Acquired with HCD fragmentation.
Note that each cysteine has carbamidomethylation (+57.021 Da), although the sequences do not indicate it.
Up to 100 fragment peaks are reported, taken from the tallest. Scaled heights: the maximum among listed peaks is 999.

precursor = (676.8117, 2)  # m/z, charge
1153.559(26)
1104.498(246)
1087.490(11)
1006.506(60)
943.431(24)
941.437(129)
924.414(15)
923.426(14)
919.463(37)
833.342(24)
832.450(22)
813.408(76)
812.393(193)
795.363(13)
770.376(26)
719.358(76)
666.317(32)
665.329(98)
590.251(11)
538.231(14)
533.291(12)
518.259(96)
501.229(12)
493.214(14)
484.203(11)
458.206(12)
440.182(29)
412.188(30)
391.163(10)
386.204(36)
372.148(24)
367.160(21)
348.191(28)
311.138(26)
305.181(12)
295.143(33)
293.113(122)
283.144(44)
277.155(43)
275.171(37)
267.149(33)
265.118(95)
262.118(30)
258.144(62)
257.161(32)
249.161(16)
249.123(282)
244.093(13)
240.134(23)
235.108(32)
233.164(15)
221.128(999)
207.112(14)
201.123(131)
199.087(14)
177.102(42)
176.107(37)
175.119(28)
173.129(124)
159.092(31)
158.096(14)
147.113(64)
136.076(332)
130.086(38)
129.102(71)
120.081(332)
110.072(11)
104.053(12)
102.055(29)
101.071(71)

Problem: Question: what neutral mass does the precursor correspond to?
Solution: Take the m/z, subtract 1.00728, multiply what remains by 2, and you get 1351.609 Da.

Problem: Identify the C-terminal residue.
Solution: Lysine (K)

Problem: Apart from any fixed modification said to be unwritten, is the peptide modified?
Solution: No, none.

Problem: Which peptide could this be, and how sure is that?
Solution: TFYEFFNEQK
Est. probability: 0.99
Runners-up: none in contention

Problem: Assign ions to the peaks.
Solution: 147.113 y1, 275.171 y2, 518.259 y4, 665.329 y5, 812.393 y6, 941.437 y7, 1104.498 y8, 249.123 b2, 412.188 b3, 129.102 y1-H2O, 130.086 y1-NH3, 257.161 y2-H2O, 258.144 y2-NH3, 386.204 y3-H2O, 501.229 y4-NH3, 795.363 y6-NH3, 923.426 y7-H2O, 924.414 y7-NH3, 221.128 a2, 244.093 NE internal, 262.118 FN internal, 265.118 YE-CO internal, 267.149 FF-CO internal, 283.144 FY-CO internal, 293.113 YE internal, 295.143 FF internal, 311.138 FY internal, 391.163 FNE internal, 440.182 FYE internal, 538.231 EFFN internal, 101.071 Imm-Q, 102.055 Imm-E, 120.081 Imm-F, 136.076 Imm-Y

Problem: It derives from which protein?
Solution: Ras GTPase-activating protein 3 (RASA3, Q14644), residues 540 to 549.